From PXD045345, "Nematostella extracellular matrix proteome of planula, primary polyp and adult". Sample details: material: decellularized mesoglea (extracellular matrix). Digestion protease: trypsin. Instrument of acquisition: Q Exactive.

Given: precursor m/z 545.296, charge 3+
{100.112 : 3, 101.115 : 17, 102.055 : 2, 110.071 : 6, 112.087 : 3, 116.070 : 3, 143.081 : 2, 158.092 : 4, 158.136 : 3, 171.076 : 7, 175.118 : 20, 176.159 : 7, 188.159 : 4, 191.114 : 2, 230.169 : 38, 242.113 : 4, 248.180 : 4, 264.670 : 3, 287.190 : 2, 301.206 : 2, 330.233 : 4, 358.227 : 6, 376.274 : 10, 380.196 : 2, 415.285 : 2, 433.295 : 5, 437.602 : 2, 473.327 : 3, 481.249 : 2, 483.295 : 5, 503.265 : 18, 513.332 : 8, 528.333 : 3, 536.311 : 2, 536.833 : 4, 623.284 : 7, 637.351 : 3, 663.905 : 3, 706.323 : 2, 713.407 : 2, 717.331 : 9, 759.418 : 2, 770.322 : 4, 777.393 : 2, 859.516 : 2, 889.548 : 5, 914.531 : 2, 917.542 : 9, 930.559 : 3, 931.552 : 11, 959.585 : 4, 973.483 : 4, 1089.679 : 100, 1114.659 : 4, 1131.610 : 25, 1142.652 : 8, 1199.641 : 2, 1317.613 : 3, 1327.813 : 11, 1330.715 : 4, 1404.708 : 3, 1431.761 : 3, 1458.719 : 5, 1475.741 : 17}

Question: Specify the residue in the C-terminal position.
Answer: Arginine (R)

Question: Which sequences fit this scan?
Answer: [TMT6plex]-GTDGK[TMT6plex]PGAMGER - 99%

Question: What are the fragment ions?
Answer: {"immonium E": 102.055, "immonium R-NH3": 112.087, "y(1)-NH3": 158.092, "y(1)": 175.118, "intact tag": 230.169, "b(1)": 287.190, "b(3)": 503.265, "b(7) 2+": 536.311, "b(9) 2+": 637.351, "y(7)": 717.331, "a(5)": 889.548, "b(5)": 917.542, "a(8)": 1114.659, "y(9)": 1131.610, "b(8)": 1142.652, "b(10)": 1330.715}

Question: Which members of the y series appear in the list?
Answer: y1, y7 and y9.

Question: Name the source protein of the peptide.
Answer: Uncharacterized protein (NEMVEDRAFT_v1g204742, A7S046), residues 630 to 641.

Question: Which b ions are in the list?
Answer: b1, b3, b5, b7, b8, b9 and b10.

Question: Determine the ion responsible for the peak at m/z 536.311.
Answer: m/z 536.311 represents b(7) 2+, namely the first 7 residues (GTDGKPG), charge 2+.